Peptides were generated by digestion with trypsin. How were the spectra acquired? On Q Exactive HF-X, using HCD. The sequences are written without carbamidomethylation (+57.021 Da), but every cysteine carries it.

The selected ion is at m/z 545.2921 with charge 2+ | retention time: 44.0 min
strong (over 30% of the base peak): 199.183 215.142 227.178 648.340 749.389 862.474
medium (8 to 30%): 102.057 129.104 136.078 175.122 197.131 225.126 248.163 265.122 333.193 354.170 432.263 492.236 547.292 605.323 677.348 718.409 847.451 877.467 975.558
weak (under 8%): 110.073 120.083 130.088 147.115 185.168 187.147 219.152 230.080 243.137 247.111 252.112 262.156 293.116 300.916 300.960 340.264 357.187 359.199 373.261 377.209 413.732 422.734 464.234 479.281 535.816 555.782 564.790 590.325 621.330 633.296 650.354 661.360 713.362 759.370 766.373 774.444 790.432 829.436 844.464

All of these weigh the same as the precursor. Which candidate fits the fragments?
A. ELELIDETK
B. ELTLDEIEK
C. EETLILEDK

A fits best.

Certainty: strong
Peak identities: 102.057 is a1 | 129.104 is y1-H2O | 130.088 is y1-NH3 | 147.115 is y1 | 215.142 is a2 | 225.126 is b2-H2O | 243.137 is b2 | 248.163 is y2 | 354.170 is b3-H2O | 359.199 is y3-H2O | 377.209 is y3 | 492.236 is y4 | 605.323 is y5 | 718.409 is y6 | 829.436 is y7-H2O | 847.451 is y7
Further peaks fit a co-eluting peptide: LLLTTDVASR (2+), giving 175.122 is y1 | 227.178 is b2 | 262.156 is y2 | 333.193 is y3 | 340.264 is b3 | 432.263 is y4 | 547.292 is y5 | 648.340 is y6 | 749.389 is y7 | 862.474 is y8 | 975.558 is y9